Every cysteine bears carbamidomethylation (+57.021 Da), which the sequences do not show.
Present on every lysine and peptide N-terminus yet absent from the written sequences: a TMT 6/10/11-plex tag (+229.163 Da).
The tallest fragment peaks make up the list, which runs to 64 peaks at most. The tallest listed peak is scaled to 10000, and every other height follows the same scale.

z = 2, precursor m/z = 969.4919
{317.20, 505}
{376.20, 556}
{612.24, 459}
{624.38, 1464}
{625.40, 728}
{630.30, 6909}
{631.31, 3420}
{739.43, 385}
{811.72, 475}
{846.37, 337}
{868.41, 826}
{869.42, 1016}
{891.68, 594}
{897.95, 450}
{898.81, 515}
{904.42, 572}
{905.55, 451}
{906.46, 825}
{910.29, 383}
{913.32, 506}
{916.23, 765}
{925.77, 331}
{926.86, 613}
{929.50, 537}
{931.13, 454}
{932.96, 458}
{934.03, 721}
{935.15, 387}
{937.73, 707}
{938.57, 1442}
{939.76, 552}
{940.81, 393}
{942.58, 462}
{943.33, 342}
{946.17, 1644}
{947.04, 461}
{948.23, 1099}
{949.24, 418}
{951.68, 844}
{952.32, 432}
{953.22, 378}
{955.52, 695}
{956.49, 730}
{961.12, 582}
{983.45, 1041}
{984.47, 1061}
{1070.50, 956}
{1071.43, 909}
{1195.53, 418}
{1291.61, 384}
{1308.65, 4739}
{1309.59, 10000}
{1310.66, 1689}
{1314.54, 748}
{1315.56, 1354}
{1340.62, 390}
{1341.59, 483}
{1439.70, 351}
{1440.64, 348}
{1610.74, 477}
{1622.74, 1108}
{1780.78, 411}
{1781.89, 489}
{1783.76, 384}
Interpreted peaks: 376.20 y(1)+, 624.38 y(3)+, 739.43 y(4)+, 868.41 y(5)+, 983.45 y(6)+, 1308.65 y(9)+, 317.20 b(1)+, 630.30 b(4)+, 955.52 b(7)+, 1070.50 b(8)+, 1314.54 b(10)+, 1291.61 y(9)-NH3+, 612.24 b(4)-H2O+, 625.40 y(3)+ M+1, 631.31 b(4)+ M+1
Plausible peptides:
  SPTDPLDDEDTFK [99%]
Modified residues: only the fixed ones; Molecular formula: C79[13C]8H134N16[15N]2O31; Theoretical neutral mass: 1936.9671 Da; Mass error: +1.1 ppm; Intensity explained: 37%; Cleavages seen: 7 of 12; Organism: Mus musculus; Neutral mass: 1936.969 Da

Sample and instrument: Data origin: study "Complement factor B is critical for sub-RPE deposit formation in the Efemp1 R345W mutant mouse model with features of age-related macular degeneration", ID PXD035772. Species sampled: Mus musculus. Digestion of the proteins employed trypsin. Spectra were acquired by CID fragmentation; the instrument was Orbitrap Fusion Lumos. The fragment scans are low resolution (about ±0.5 m/z).